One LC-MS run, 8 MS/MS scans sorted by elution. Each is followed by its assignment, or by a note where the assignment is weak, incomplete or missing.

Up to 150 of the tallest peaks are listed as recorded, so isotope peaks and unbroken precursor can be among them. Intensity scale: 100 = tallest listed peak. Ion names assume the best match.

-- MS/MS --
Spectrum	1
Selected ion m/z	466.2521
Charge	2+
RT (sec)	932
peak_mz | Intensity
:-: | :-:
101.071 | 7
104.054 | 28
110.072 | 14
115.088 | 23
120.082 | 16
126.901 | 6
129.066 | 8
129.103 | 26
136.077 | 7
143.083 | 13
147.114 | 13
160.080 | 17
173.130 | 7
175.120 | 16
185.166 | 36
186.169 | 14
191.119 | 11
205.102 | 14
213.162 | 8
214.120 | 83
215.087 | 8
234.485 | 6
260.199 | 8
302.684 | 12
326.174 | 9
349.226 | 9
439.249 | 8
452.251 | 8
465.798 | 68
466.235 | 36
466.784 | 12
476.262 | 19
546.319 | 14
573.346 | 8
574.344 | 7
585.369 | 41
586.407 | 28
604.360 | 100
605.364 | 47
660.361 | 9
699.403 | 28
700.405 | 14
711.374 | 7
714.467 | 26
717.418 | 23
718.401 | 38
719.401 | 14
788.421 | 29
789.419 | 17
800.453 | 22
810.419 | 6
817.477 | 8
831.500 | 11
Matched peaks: no ion series assigned
Possible sequences: no peptide assigned
Observed mass: 930.490 Da

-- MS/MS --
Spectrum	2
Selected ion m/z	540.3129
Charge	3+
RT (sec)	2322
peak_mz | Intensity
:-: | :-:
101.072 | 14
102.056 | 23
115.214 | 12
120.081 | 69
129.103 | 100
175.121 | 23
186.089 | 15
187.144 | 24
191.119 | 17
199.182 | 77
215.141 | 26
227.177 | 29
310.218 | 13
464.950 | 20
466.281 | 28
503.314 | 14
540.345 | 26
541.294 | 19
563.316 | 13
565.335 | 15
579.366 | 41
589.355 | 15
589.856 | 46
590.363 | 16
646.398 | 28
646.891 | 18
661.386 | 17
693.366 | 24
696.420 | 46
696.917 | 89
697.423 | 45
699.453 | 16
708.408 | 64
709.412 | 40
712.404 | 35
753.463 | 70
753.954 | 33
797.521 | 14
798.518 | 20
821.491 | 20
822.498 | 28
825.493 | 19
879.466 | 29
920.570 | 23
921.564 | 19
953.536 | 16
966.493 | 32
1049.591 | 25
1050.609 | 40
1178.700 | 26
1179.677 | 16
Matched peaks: no ion series assigned
Possible sequences: no confident match
Observed mass: 1617.917 Da

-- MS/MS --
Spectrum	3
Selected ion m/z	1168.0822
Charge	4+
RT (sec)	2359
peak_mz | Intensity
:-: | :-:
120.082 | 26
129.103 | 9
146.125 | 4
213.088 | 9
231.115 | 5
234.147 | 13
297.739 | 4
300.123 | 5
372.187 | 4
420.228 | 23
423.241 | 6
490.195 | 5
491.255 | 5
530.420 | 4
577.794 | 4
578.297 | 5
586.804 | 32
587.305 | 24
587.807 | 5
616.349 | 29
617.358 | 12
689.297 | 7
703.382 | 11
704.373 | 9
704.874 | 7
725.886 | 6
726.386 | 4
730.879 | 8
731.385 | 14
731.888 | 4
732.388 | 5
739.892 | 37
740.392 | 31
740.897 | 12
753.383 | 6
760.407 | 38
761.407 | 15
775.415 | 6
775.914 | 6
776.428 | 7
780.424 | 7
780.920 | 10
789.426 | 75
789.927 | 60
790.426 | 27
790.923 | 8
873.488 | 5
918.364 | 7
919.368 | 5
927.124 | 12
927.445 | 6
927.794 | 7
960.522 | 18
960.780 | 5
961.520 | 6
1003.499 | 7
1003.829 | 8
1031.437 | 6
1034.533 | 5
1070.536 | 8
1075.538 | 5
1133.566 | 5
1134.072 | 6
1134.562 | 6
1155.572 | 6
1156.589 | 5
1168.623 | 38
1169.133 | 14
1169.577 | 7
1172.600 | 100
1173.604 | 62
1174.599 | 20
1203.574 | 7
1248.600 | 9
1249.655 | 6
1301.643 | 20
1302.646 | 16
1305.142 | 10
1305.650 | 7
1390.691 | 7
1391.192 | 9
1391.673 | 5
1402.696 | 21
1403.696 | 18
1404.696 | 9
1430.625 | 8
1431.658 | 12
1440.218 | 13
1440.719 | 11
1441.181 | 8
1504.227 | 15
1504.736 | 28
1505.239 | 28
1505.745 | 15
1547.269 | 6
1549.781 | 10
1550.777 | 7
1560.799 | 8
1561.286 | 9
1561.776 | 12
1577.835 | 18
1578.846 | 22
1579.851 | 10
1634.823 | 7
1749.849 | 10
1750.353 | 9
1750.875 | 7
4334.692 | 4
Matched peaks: no ion series assigned
Possible sequences: not identified
Observed mass: 4668.300 Da

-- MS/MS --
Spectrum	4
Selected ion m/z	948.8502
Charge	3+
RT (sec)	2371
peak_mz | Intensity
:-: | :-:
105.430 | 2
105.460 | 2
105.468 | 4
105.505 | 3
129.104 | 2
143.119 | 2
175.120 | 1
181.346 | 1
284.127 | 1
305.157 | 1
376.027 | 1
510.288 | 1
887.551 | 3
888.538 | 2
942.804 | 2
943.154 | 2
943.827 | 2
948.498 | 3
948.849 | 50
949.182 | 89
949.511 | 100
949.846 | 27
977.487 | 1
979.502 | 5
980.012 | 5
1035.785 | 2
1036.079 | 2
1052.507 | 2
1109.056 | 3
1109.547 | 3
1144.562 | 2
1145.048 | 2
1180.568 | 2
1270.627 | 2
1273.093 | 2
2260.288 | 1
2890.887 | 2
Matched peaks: no ion series assigned
Possible sequences: unassigned
Observed mass: 2843.529 Da

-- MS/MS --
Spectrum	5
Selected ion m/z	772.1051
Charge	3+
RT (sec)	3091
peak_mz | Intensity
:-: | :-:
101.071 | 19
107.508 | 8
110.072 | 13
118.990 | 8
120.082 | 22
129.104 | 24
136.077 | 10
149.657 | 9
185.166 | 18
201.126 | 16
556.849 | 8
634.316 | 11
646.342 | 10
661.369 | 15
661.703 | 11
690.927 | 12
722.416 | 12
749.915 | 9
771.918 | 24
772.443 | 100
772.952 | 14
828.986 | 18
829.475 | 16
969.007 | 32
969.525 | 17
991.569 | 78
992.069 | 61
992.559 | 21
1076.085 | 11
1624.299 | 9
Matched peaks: no ion series assigned
Possible sequences: unidentified
Observed mass: 2313.293 Da

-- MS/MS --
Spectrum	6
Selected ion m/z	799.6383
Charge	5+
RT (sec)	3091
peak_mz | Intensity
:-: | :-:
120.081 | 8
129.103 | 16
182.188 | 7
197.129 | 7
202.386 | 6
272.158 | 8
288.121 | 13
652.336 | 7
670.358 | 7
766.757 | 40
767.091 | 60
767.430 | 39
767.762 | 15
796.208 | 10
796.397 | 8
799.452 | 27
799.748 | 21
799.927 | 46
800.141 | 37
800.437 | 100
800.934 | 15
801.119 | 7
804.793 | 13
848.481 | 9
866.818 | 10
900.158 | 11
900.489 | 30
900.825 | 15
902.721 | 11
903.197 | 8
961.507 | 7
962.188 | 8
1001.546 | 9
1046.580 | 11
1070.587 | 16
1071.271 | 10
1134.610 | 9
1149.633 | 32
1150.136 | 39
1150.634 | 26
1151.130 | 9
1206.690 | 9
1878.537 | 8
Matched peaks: no ion series assigned
Possible sequences: unknown
Observed mass: 3993.155 Da

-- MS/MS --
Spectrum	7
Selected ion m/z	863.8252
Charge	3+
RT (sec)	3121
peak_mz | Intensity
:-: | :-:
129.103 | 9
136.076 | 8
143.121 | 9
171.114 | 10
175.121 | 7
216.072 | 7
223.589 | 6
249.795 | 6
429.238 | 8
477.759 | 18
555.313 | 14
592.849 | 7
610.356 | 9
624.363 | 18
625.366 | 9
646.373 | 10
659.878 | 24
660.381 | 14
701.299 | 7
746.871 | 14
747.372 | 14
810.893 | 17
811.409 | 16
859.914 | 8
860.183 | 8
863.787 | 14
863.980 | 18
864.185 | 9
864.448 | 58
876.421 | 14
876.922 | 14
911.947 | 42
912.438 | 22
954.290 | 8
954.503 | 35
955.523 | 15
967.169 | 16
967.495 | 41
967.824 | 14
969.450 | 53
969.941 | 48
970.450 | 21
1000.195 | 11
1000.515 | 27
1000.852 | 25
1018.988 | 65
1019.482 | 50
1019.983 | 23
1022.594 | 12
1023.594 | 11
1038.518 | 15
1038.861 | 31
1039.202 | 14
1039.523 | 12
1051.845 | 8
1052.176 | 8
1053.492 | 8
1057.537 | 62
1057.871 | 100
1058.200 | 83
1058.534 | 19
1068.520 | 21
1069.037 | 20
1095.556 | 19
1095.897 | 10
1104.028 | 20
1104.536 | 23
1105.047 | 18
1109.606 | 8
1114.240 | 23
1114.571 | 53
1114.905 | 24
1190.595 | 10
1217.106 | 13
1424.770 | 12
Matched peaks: no ion series assigned
Possible sequences: not identified
Observed mass: 2588.454 Da

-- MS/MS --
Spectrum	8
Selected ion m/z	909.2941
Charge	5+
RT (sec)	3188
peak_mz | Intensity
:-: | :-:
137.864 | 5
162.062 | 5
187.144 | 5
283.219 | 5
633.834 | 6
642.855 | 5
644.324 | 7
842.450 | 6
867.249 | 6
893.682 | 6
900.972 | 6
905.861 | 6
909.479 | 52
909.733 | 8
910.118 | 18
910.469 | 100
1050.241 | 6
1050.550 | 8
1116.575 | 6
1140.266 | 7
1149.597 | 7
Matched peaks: no ion series assigned
Possible sequences: unidentified
Observed mass: 4541.434 Da

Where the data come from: Sample organism: Acididesulfobacillus acetoxydans. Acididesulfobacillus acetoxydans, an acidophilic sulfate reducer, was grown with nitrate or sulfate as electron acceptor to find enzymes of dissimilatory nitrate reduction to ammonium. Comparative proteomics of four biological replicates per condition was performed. Sample details: strain: DSM 29876; material: cells; medium: anoxic basal medium with glycerol and yeast extract; time: mid-exponential phase; treatment: nitrate as electron acceptor (20 mM nitrate). For digestion, trypsin was used. Instrument: Orbitrap Exploris 480; fragmentation: HCD.